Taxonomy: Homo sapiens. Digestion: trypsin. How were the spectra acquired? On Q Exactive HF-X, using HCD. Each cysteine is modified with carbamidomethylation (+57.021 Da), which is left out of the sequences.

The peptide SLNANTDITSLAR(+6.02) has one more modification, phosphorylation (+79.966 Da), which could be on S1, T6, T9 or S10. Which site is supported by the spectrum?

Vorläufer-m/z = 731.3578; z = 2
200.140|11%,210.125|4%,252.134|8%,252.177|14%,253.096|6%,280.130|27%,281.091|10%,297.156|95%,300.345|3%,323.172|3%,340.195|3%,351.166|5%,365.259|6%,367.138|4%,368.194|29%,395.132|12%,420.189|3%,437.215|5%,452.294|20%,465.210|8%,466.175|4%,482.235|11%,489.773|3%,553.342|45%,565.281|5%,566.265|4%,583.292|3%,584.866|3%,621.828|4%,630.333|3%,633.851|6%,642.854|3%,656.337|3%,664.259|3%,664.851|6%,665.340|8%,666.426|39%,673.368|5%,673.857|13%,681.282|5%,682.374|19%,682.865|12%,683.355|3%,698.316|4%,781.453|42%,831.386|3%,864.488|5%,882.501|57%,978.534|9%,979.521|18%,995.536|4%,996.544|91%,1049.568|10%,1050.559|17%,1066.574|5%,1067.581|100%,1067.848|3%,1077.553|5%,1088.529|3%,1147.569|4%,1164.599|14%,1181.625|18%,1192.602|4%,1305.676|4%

Placement on S1 fits y8 at 882.501, y9 at 996.544 and y10 at 1067.581; placement on T6 does not. It is S1, and not T9, that fits y8 at 882.501, y9 at 996.544 and y10 at 1067.581. The modification must be on S1, not on S10, to fit y8 at 882.501, y9 at 996.544 and y10 at 1067.581. The location is S1: S(+79.97)LNANTDITSLAR(+6.02).

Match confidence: 99%
Explained peaks: 252.177 y2; 253.096 a2; 281.091 b2; 297.156 b3-H3PO4; 365.259 y3; 367.138 a3; 368.194 b4-H3PO4; 395.132 b3; 452.294 y4; 466.175 b4; 482.235 b5-H3PO4; 489.773 y9-H2O++; 553.342 y5; 666.426 y6; 682.374 p-H3PO4++; 698.316 b7-H3PO4; 781.453 y7; 864.488 y8-H2O; 882.501 y8; 978.534 y9-H2O; 979.521 y9-NH3; 996.544 y9; 1049.568 y10-H2O; 1050.559 y10-NH3; 1067.581 y10; 1164.599 y11-NH3; 1181.625 y11